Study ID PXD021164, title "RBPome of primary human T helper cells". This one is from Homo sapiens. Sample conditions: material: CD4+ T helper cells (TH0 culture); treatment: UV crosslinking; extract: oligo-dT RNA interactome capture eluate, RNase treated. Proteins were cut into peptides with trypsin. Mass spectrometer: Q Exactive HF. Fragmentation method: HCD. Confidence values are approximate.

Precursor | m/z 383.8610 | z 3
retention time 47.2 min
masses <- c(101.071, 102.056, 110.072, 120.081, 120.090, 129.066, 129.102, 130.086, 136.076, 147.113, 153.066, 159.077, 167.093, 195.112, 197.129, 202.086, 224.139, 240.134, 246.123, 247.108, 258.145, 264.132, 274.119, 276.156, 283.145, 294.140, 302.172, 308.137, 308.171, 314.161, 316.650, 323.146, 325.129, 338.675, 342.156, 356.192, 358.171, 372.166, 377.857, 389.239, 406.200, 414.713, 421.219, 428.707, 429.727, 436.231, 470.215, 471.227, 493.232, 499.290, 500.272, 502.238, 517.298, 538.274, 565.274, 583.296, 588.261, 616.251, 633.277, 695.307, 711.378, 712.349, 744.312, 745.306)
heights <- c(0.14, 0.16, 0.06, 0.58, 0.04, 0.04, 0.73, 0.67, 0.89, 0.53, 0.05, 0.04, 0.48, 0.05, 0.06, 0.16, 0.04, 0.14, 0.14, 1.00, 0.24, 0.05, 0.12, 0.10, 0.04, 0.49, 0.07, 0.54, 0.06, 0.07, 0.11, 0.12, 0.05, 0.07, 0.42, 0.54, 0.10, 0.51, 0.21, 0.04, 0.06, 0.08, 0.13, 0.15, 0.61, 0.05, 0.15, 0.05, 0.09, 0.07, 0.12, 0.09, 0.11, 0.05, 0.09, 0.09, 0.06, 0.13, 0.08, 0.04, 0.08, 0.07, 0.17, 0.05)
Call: QYFH(cam)QLEK - probable, 90%
Molecular formula: C53H76N14O15; Precursor mass error: -0.2 ppm; Intensity explained: 70%; Bond coverage: 6 of 7; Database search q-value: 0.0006; Neutral mass: 1148.561 Da; Order not shown by the fragments: Q1-Y2
Fragment assignments:
ion	m/z
y(1)+	147.113
y(2)+	276.156
y(3)+	389.239
y(4)+	517.298
y(5)+	711.378
y(5)++	356.192
y(6)++	429.727
b(4)+	633.277
b(7)++	502.238
y(1)-H2O+	129.102
y(1)-NH3+	130.086
y(2)-H2O+	258.145
y(4)-H2O+	499.290
y(4)-NH3+	500.272
b(2)-H2O+	274.119
b(4)-NH3+	616.251
b(4)-H2O++	308.137
b(5)-NH3+	744.312
b(5)-H2O++	372.166
b(6)-H2O++	428.707
b(7)-H2O++	493.232
a(1)+	101.071
a(2)+	264.132
precursor-H2O+++	377.857
FH(cam)-CO internal	314.161
H(cam)Q internal	323.146
FH(cam) internal	342.156
H(cam)QL internal	436.231
FH(cam)Q internal	470.215
H(cam)QLE internal	565.274
FH(cam)QL internal	583.296
E immonium	102.056
H immonium	110.072
F immonium	120.081
Y immonium	136.076